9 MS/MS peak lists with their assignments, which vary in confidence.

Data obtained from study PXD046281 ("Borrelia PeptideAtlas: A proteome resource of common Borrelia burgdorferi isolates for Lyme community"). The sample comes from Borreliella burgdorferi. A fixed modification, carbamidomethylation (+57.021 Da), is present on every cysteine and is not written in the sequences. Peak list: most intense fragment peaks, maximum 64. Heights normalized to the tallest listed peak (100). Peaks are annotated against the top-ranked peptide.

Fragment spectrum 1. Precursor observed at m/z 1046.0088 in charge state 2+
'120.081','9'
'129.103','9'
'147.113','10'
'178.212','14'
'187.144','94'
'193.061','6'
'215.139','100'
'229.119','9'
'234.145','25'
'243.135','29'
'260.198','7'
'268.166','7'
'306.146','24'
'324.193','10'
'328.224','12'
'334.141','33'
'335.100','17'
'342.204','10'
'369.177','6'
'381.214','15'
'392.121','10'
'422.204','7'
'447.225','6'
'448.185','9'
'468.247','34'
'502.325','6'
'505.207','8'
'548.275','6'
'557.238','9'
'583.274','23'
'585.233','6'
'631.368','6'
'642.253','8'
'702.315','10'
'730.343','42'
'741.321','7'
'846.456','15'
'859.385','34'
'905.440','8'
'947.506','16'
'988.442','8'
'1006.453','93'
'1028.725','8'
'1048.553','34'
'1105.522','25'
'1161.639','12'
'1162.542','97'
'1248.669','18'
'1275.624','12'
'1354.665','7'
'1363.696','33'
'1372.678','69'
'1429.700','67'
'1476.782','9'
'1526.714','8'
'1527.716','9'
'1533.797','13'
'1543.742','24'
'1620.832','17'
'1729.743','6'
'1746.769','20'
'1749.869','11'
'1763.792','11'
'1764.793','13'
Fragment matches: -
Possible sequences: no confident match
Observed mass: 2090.003 Da

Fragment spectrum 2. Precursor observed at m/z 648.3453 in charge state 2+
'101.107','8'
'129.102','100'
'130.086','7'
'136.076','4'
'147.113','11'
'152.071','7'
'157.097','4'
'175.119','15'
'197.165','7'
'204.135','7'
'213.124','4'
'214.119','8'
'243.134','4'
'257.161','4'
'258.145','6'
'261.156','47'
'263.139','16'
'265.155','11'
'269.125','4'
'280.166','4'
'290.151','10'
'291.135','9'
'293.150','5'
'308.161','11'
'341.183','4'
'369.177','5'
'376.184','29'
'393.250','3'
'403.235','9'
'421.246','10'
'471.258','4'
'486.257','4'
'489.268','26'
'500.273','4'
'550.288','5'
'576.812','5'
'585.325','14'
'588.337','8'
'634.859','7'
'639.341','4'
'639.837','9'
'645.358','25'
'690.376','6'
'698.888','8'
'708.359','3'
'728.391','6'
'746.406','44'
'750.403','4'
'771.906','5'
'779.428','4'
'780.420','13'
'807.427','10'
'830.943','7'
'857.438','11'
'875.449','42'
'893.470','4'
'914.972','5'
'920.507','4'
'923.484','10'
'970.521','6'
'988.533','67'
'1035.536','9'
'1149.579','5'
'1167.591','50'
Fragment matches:
147.113	y1+ +K
261.156	y2+ +N
376.184	y3+ +N[Deamidated]
489.268	y4+ +I
1167.591	y10+
807.427	b7+
920.507	b8+ +I
1035.536	b9+ +N[Deamidated]
1149.579	b10+ +N
129.102	y1-H2O+
130.086	y1-NH3+
471.258	y4-H2O+
101.107	a1+
779.428	a7+
639.341	precursor-H2O++
639.837	precursor-NH3++
Possible sequences:
#1 KALT[Phospho]IISIN[Deamidated]NK, probability 0.95
Modified residues: phosphorylation on T4 and deamidation on N9
Calculated mass: 1294.6898 Da
Observed mass: 1294.676 Da

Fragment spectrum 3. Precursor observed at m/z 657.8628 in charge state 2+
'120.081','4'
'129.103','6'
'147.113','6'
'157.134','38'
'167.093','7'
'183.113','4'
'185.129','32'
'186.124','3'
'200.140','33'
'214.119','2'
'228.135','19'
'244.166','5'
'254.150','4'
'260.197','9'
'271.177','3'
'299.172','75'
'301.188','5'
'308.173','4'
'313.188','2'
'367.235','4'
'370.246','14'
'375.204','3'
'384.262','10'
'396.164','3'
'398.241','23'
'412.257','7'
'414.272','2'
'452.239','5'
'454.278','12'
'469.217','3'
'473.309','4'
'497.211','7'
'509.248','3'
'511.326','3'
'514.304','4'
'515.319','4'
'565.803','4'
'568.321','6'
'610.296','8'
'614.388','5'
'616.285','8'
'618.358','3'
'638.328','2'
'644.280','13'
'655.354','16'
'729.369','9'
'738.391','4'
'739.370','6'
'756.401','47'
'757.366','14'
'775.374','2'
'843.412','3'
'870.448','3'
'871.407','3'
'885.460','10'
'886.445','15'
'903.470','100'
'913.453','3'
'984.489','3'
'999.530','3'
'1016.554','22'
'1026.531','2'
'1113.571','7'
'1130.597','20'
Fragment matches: -
Possible sequences: not identified
Observed mass: 1313.711 Da

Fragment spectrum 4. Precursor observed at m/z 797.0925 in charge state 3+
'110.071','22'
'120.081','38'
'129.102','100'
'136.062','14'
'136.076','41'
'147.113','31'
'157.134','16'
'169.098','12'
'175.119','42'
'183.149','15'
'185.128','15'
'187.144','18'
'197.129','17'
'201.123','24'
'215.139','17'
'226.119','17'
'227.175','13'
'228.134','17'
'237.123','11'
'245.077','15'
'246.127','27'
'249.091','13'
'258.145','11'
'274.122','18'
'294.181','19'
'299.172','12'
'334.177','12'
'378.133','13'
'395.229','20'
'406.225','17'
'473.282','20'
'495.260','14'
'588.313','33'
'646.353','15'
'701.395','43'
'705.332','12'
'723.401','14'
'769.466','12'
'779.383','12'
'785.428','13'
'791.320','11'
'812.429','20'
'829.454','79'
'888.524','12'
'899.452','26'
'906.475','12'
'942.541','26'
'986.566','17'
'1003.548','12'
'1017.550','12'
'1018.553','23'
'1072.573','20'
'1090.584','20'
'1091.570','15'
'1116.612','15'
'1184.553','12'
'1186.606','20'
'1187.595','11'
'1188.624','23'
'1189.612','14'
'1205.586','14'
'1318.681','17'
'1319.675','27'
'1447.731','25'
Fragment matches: -
Possible sequences: unknown
Observed mass: 2388.256 Da

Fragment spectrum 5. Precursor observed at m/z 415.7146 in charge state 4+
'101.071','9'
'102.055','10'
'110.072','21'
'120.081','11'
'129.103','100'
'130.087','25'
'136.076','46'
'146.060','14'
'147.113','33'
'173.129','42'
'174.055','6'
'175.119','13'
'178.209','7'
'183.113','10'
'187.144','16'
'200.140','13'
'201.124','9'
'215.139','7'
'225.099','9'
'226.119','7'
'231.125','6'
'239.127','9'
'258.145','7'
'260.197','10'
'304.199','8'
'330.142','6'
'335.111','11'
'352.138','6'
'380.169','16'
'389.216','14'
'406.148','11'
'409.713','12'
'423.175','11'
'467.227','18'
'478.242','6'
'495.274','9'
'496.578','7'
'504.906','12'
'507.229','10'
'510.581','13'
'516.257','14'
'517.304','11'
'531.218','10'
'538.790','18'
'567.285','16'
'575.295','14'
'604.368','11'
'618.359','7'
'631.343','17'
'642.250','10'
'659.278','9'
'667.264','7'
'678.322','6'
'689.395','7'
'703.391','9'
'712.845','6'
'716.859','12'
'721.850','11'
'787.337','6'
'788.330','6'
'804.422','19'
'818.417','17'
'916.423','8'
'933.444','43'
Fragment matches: -
Possible sequences: no reliable match
Observed mass: 1658.829 Da

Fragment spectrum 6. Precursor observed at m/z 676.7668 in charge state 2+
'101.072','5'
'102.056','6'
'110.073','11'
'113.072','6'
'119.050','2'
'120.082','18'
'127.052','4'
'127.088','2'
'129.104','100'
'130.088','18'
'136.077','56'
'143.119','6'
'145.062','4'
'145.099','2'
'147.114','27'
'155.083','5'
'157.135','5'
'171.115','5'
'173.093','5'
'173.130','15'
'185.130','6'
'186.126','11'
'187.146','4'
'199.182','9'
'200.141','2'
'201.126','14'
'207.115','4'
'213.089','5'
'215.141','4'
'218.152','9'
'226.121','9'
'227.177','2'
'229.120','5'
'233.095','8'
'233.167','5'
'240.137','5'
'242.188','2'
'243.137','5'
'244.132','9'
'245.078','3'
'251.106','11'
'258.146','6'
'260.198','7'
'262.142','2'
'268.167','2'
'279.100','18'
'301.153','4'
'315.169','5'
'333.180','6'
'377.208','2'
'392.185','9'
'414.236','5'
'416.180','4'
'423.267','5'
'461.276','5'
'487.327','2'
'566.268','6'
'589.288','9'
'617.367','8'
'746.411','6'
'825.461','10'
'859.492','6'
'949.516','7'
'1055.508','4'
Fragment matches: -
Possible sequences: unassigned
Observed mass: 1351.519 Da

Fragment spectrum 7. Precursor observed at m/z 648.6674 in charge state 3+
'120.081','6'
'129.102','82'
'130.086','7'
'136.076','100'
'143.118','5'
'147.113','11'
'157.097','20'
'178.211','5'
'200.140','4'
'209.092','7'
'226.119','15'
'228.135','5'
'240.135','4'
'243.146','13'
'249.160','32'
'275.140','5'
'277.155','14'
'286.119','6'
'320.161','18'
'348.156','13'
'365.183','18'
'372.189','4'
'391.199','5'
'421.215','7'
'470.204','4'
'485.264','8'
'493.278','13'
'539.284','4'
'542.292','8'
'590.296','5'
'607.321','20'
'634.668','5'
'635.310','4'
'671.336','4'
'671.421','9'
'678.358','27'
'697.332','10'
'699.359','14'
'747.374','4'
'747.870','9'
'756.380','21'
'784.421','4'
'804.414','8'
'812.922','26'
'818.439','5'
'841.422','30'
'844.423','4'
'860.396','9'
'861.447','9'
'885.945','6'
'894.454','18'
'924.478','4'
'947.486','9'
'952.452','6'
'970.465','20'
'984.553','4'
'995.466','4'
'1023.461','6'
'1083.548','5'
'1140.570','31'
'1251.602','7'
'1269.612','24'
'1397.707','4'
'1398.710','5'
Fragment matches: -
Possible sequences: no peptide assigned
Observed mass: 1942.980 Da

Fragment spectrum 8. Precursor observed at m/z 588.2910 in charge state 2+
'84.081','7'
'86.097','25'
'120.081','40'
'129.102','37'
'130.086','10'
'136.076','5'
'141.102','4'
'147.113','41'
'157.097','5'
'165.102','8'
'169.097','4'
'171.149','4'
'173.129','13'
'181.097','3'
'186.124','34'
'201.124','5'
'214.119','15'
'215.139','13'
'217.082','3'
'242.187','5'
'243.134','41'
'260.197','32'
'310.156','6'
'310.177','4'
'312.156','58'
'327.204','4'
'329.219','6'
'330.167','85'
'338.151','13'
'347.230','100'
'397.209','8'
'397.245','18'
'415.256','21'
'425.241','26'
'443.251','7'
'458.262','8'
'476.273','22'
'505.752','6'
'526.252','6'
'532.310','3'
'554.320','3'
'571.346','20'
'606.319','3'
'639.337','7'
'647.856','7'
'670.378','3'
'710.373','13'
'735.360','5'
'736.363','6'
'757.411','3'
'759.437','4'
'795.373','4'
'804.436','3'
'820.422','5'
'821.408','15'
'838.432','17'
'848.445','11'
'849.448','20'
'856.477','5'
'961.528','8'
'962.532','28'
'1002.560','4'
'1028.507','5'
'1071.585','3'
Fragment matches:
147.113	y1+ +K
260.197	y2+ +I
347.230	y3+ +S
476.273	y4+ +E
129.102	y1-H2O+
130.086	y1-NH3+
242.187	y2-H2O+
329.219	y3-H2O+
458.262	y4-H2O+
571.346	y5-H2O+
848.445	y7-H2O+
849.448	y7-NH3+
312.156	int. IES-H2O
330.167	int. IES
443.251	int. IESI
84.081	K-NH3 immonium
86.097	L/I immonium
136.076	Y immonium
Possible sequences:
#1 KT[Phospho]YNIESIK, probability 0.70
#2 KTY[Phospho]NIESIK, probability 0.30
Positional isomers that this scan does not fully resolve.
Observed mass: 1174.567 Da

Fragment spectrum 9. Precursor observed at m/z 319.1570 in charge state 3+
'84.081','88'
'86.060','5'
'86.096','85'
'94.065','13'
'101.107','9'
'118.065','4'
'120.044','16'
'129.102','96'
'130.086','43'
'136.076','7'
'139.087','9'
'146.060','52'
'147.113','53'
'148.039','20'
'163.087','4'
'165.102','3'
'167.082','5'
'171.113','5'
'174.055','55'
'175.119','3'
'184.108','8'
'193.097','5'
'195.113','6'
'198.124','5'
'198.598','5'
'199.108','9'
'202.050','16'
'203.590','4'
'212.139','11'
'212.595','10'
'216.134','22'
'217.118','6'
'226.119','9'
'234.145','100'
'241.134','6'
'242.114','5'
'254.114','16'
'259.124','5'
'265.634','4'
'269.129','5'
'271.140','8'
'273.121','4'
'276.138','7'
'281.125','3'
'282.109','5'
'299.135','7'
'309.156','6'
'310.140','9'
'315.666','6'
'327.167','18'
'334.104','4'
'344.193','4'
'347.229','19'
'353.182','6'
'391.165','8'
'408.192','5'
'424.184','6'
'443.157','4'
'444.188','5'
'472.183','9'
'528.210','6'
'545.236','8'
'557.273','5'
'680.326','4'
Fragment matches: -
Possible sequences: unidentified
Observed mass: 954.449 Da